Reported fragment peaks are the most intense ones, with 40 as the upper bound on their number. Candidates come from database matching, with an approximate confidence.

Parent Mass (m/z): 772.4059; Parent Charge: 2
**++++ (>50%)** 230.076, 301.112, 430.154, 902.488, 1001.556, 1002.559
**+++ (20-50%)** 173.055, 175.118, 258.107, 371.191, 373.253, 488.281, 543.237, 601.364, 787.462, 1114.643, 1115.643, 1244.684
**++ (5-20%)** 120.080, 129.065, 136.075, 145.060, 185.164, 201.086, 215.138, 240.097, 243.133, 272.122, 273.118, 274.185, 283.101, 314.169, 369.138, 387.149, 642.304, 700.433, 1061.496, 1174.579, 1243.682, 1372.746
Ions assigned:
| m/z | ion |
|---|---|
| 175.118 | y1 +R |
| 274.185 | y2 +V |
| 373.253 | y3 +V |
| 488.281 | y4 +D |
| 601.364 | y5 +L |
| 700.433 | y6 +V |
| 787.462 | y7 +S |
| 902.488 | y8 +D |
| 1001.556 | y9 +V |
| 1114.643 | y10 +L |
| 1243.682 | y11 +E |
| 173.055 | b1 +[Carbamyl]-E |
| 230.076 | b2 +G |
| 301.112 | b3 +A |
| 430.154 | b4 +E |
| 543.237 | b5 +L |
| 642.304 | b6 +V |
| 283.101 | b3-H2O |
| 145.060 | a1 |
| 273.118 | a3 |
| 129.065 | int GA |
| 201.086 | int AE |
| 215.138 | int EL-CO |
| 240.097 | int GAE-H2O |
| 243.133 | int EL |
| 258.107 | int GAE |
| 314.169 | int AEL |
| 371.191 | int GAEL |
| 1002.559 | y9 13C |
Best match: [Carbamyl]-EGAELVDSVLDVVR - high, 90%
PTMs: carbamylation on the N-terminus | Molecular formula: C65H110N18O25 | Neutral mass: 1542.797 Da | Order not fixed by the main ion series: none

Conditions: Species: Homo sapiens. Conditions of this sample: strain: HCA2-hTert; material: primary fibroblasts; genotype: wild type; treatment: heavy SILAC labeling (13C6 Arg, 13C6 Lys); time: 4 days of labeling; medium: SILAC MEM with 15% dialyzed FBS; setting: confluent quiescent culture; fraction: 3. Dissociation method: HCD.